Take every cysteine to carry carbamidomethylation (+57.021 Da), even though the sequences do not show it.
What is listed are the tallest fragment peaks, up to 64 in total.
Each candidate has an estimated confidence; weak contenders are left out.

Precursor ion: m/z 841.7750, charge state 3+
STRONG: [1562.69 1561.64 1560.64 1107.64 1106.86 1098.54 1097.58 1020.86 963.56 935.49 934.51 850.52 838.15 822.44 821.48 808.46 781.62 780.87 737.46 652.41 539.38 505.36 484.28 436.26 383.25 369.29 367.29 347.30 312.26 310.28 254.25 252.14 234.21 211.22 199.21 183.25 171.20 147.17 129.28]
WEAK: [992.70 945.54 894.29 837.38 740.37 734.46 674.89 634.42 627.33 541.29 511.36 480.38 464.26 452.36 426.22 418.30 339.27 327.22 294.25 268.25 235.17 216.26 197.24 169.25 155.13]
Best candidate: GQAWKVVLGIFQTMNLTSLCEK
Match confidence: fairly confident
Molecular formula: C113H183N29O32S2
Monoisotopic mass: 2522.3025 Da
Bonds covered: 6 of 21
Protein match: NACHT, LRR and PYD domains-containing protein 13 (NLRP13, Q86W25)
Stretches of unproven order: G1-L8, G9-M14, T17-L19, C20-E21
Matched peaks:
| m/z | ion |
|---|---|
| 147.17 | y1 |
| 436.26 | y3 |
| 737.46 | y6 |
| 369.29 | y6^2+ |
| 850.52 | y7 |
| 821.48 | y14^2+ |
| 780.87 | b14^2+ |
| 837.38 | b15^2+ |
| 894.29 | b16^2+ |
| 418.30 | y3-H2O |
| 652.41 | b6-H2O |
| 129.28 | b3^2+ or y1-H2O |
| 426.22 | b4-NH3 or y7^2+ |

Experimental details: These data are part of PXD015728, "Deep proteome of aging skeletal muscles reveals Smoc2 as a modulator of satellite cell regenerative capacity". This sample is of Homo sapiens origin. The protease used was trypsin. Instrument: Orbitrap Fusion Lumos. The fragment scans are low resolution (about ±0.5 m/z).